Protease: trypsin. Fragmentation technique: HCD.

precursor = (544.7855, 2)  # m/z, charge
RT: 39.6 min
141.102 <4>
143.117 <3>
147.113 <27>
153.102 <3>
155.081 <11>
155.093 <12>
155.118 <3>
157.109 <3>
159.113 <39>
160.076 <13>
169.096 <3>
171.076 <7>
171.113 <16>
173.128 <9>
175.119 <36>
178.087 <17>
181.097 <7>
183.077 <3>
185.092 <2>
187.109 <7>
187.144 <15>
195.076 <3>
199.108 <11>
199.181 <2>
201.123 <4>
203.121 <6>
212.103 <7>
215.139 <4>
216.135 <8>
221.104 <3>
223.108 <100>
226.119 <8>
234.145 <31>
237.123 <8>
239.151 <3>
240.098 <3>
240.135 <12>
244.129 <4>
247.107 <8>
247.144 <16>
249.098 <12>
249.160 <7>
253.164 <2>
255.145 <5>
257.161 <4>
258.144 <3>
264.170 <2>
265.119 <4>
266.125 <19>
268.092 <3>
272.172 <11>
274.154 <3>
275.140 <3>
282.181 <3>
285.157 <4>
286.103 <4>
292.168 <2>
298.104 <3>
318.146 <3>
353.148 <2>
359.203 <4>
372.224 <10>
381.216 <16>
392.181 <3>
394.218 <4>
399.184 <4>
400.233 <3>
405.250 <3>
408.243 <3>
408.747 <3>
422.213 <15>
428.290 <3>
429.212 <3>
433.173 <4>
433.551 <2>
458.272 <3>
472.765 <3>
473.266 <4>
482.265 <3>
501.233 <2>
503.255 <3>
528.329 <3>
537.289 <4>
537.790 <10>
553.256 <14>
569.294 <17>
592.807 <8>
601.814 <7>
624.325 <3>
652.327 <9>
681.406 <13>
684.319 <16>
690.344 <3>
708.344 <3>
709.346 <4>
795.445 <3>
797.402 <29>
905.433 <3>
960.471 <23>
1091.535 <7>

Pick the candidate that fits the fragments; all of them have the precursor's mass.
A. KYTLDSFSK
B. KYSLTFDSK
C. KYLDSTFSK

The answer is C.

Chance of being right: 99%
Ions assigned: 147.113 y1 | 216.135 y2-H2O | 234.145 y2 | 264.170 a2 | 274.154 b2-H2O | 275.140 b2-NH3 | 292.168 b2 | 381.216 y3 | 392.181 internal YLD | 405.250 b3 | 482.265 y4 | 503.255 b4-NH3 | 569.294 y5 | 684.319 y6 | 690.344 b6-H2O | 708.344 b6 | 797.402 y7 | 960.471 y8